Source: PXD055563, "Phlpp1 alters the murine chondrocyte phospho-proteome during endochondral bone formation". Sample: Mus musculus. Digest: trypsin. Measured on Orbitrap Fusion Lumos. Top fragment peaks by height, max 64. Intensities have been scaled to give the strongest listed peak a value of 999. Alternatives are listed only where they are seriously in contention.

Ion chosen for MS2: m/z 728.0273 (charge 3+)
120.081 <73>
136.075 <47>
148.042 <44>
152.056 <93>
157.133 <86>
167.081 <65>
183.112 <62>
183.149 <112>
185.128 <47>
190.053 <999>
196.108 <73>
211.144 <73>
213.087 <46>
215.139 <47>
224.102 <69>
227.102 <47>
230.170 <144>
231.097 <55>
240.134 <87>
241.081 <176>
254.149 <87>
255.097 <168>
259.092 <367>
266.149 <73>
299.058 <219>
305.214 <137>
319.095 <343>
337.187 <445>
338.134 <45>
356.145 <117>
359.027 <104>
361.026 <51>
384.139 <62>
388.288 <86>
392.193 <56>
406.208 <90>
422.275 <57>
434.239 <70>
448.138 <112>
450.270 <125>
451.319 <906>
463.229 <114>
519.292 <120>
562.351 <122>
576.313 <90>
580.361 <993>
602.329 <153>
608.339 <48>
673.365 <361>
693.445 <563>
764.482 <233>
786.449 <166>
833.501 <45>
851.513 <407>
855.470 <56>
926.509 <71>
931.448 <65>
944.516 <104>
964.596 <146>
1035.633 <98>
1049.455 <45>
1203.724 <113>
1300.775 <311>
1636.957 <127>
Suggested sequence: (ac)-M(ox)EEPLGS(ph)PPAALSALEK(tmtpro) (confident, 99%)
Calculated monoisotopic mass: 2181.0601 Da
Matched intensity: 73%
Bond coverage: 12 of 16
Organism: Mus musculus
Observed mass: 2181.060 Da
Order not fixed by the main ion series: P4-S7, P9-A10
Peak assignments:
157.133	internal-AL-CO
183.149	internal-PL-CO
185.128	internal-AL
190.053	b1+
211.144	internal-PL
227.102	internal-EP
231.097	internal-EE-CO
240.134	internal-PAA
241.081	internal-EE-H2O
255.097	b2-CH4SO+
259.092	internal-EE
266.149	internal-PPA
305.214	intact tag
319.095	b2+
337.187	internal-PPAA
338.134	internal-EEP-H2O
356.145	internal-EEP
384.139	b3-CH4SO+
448.138	b3+
450.270	internal-PPAAL
451.319	y1+
562.351	y2-H2O+
580.361	y2+
693.445	y3+
764.482	y4+
833.501	y5-H2O+
851.513	y5+
964.596	y6+
1035.633	y7+
1049.455	b10-H3PO4+
1203.724	y9+
1300.775	y10+
1636.957	y14-H3PO4+